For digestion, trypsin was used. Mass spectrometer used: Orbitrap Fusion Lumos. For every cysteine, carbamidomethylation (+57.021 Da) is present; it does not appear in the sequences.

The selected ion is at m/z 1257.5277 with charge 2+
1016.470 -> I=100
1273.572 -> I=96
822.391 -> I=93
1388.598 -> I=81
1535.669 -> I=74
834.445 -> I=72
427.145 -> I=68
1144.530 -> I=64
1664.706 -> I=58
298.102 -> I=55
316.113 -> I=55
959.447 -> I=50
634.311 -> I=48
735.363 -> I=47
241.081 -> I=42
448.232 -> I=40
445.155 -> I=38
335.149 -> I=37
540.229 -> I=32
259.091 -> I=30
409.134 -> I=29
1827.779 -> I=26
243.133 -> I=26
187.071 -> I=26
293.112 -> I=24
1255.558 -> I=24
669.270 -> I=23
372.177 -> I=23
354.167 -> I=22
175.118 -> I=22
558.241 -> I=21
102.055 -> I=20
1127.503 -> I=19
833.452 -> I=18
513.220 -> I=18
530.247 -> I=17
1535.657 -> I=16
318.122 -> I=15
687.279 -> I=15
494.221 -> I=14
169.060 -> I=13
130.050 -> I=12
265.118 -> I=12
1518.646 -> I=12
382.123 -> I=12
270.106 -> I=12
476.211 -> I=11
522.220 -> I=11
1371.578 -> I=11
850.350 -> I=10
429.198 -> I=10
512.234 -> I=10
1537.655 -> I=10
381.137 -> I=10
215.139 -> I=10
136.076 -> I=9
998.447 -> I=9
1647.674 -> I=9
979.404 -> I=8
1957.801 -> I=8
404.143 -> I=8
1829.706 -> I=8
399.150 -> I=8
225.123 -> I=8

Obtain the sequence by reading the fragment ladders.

The neutral mass is 2513.041 Da for the 2+ precursor at m/z 1257.5277.

y ladder, read from the C-terminal end, beginning with water plus a proton (19.018):
y1 175.118: +156.100 = R
y2 335.149: +160.031 = C(+57.02)
y3 448.232: +113.083 = L/I
y4 634.311: +186.079 = W
y5 735.363: +101.052 = T
y6 822.391: +87.028 = S
y7 959.447: +137.056 = H
y8 1016.470: +57.023 = G
y9 1144.530: +128.060 = Q
y10 1273.572: +129.042 = E
y11 1388.598: +115.026 = D
y12 1535.669: +147.071 = F
y13 1664.706: +129.037 = E
y14 1827.779: +163.073 = Y
Last y ion to whole peptide (MH+): 686.27 = a gap (residues unknown)

b ions read from the N-terminal end; the starting point is a proton (1.007):
b(n) 187.071: +186.064 = maybe W, or A + D, or E + G; order not shown
b(n) 316.113: +129.042 = E
b(n) 445.155: +129.042 = E
b(n) 558.241: +113.086 = L/I
b(n) 687.279: +129.038 = E
b(n) 850.350: +163.071 = Y

From these steps alone: {186.064}EELEYEFDEQGHSTWLCR. Each L may be isoleucine.

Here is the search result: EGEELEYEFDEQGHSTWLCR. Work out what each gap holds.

- EG: calculated 186.064, observed 186.064
Calculated mass 2513.044 Da; observed 2513.041 Da.

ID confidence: very high
Fragment assignments:
175.118  y1
335.149  y2
448.232  y3
634.311  y4
735.363  y5
822.391  y6
959.447  y7
1016.470  y8
1144.530  y9
1273.572  y10
1388.598  y11
1535.669  y12
1664.706  y13
1827.779  y14
187.071  b2
316.113  b3
445.155  b4
558.241  b5
687.279  b6
850.350  b7
318.122  y2-NH3
1127.503  y9-NH3
1255.558  y10-H2O
1371.578  y11-NH3
1518.646  y12-NH3
1647.674  y13-NH3
169.060  b2-H2O
298.102  b3-H2O
427.145  b4-H2O
540.229  b5-H2O
669.270  b6-H2O
102.055  a1
530.247  a5
215.139  internal-EL-CO
225.123  internal-EL-H2O
241.081  internal-EE-H2O
243.133  internal-EL
259.091  internal-EE
265.118  internal-EY-CO
293.112  internal-EY
354.167  internal-EEL-H2O
372.177  internal-EEL
429.198  internal-GEEL
136.076  imm. Y